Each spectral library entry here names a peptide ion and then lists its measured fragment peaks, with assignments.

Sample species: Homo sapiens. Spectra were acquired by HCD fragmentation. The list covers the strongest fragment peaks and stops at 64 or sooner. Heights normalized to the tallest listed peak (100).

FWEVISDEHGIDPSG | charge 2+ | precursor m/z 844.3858
  m/z 120.081 intensiteit 15 (imm(F))
  m/z 159.092 intensiteit 7 (imm(W))
  m/z 175.087 intensiteit 30
  m/z 185.093 intensiteit 10 (int PS)
  m/z 187.087 intensiteit 10
  m/z 199.181 intensiteit 8
  m/z 213.087 intensiteit 4 (int DP)
  m/z 227.176 intensiteit 7
  m/z 244.093 intensiteit 10
  m/z 260.125 intensiteit 100 (y3)
  m/z 300.118 intensiteit 4 (int DPS)
  m/z 306.161 intensiteit 49 (a2)
  m/z 316.128 intensiteit 3 (int WE)
  m/z 334.156 intensiteit 95 (b2)
  m/z 341.219 intensiteit 9
  m/z 346.140 intensiteit 4
  m/z 357.179 intensiteit 3
  m/z 375.151 intensiteit 41 (y4)
  m/z 415.200 intensiteit 8 (int WEV)
  m/z 460.252 intensiteit 3
  m/z 463.198 intensiteit 88 (b3)
  m/z 470.264 intensiteit 12
  m/z 534.271 intensiteit 10 (a4)
  m/z 562.267 intensiteit 59 (b4)
  m/z 576.284 intensiteit 9
  m/z 609.829 intensiteit 12
  m/z 639.274 intensiteit 8
  m/z 647.354 intensiteit 7 (a5)
  m/z 675.350 intensiteit 18 (b5)
  m/z 682.318 intensiteit 7 (y7)
  m/z 694.352 intensiteit 13
  m/z 731.875 intensiteit 4
  m/z 754.301 intensiteit 19
  m/z 762.388 intensiteit 7 (b6)
  m/z 771.354 intensiteit 4
  m/z 811.362 intensiteit 9 (y8)
  m/z 835.884 intensiteit 9
  m/z 846.102 intensiteit 3
  m/z 867.384 intensiteit 13
  m/z 878.475 intensiteit 10
  m/z 926.384 intensiteit 18 (y9)
  m/z 949.511 intensiteit 9
  m/z 959.060 intensiteit 14
  m/z 959.557 intensiteit 42
  m/z 966.459 intensiteit 9
  m/z 995.409 intensiteit 3 (y10-H2O)
  m/z 1009.090 intensiteit 10
  m/z 1013.418 intensiteit 80 (y10)
  m/z 1073.612 intensiteit 7
  m/z 1095.496 intensiteit 11
  m/z 1126.504 intensiteit 73 (y11)
  m/z 1173.160 intensiteit 3
  m/z 1218.648 intensiteit 38
  m/z 1225.577 intensiteit 34 (y12)
  m/z 1226.576 intensiteit 38 (y12 iso1)
  m/z 1285.616 intensiteit 3 (a11)
  m/z 1313.619 intensiteit 31 (b11)
  m/z 1314.621 intensiteit 35 (b11 iso1)
  m/z 1347.705 intensiteit 3
  m/z 1354.615 intensiteit 51 (y13)
  m/z 1355.616 intensiteit 52 (y13 iso1)
  m/z 1428.649 intensiteit 53 (b12)
  m/z 1429.647 intensiteit 64 (b12 iso1)
  m/z 1461.747 intensiteit 4
Assignment confidence: 99%

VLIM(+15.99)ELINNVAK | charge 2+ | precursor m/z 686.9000
  m/z 101.072 intensiteit 8
  m/z 102.055 intensiteit 13 (imm(E))
  m/z 104.015 intensiteit 8
  m/z 104.053 intensiteit 9 (imm(M))
  m/z 110.072 intensiteit 10
  m/z 110.498 intensiteit 7
  m/z 113.046 intensiteit 7
  m/z 120.081 intensiteit 51
  m/z 121.487 intensiteit 7
  m/z 129.102 intensiteit 44 (y1-H2O)
  m/z 136.076 intensiteit 32
  m/z 146.327 intensiteit 7
  m/z 147.113 intensiteit 28 (y1)
  m/z 175.119 intensiteit 27
  m/z 180.102 intensiteit 12
  m/z 183.918 intensiteit 7
  m/z 185.129 intensiteit 16
  m/z 185.165 intensiteit 67 (a2)
  m/z 196.838 intensiteit 7
  m/z 199.181 intensiteit 10
  m/z 201.124 intensiteit 11 (y2-NH3)
  m/z 213.160 intensiteit 100 (b2)
  m/z 215.139 intensiteit 8
  m/z 218.150 intensiteit 30 (y2)
  m/z 221.281 intensiteit 7
  m/z 227.786 intensiteit 8
  m/z 244.165 intensiteit 8
  m/z 246.091 intensiteit 11
  m/z 261.127 intensiteit 11 (int IM(+15.99))
  m/z 265.118 intensiteit 8
  m/z 272.172 intensiteit 7
  m/z 276.132 intensiteit 7
  m/z 277.086 intensiteit 9 (int M(+15.99)E)
  m/z 326.245 intensiteit 11 (b3)
  m/z 342.387 intensiteit 7
  m/z 360.195 intensiteit 9
  m/z 390.169 intensiteit 32 (int IM(+15.99)E)
  m/z 431.262 intensiteit 28 (y4)
  m/z 473.280 intensiteit 9 (b4)
  m/z 503.254 intensiteit 25 (int LIM(+15.99)E)
  m/z 504.826 intensiteit 7
  m/z 524.279 intensiteit 15 (y9++)
  m/z 525.808 intensiteit 10
  m/z 545.305 intensiteit 42 (y5)
  m/z 564.312 intensiteit 9
  m/z 580.822 intensiteit 11 (y10++)
  m/z 602.322 intensiteit 13 (b5)
  m/z 639.309 intensiteit 8
  m/z 654.898 intensiteit 9 (p-CH4SO++)
  m/z 658.390 intensiteit 33 (y6)
  m/z 671.359 intensiteit 10
  m/z 678.797 intensiteit 13
  m/z 771.471 intensiteit 40 (y7)
  m/z 793.381 intensiteit 13
  m/z 893.440 intensiteit 9
  m/z 900.516 intensiteit 65 (y8)
  m/z 968.889 intensiteit 8
  m/z 974.156 intensiteit 9
  m/z 983.547 intensiteit 35 (y9-CH4SO)
  m/z 1047.552 intensiteit 72 (y9)
  m/z 1096.635 intensiteit 16 (y10-CH4SO)
  m/z 1127.537 intensiteit 12
  m/z 1160.635 intensiteit 11 (y10)
  m/z 1324.919 intensiteit 9
Assignment confidence: 99%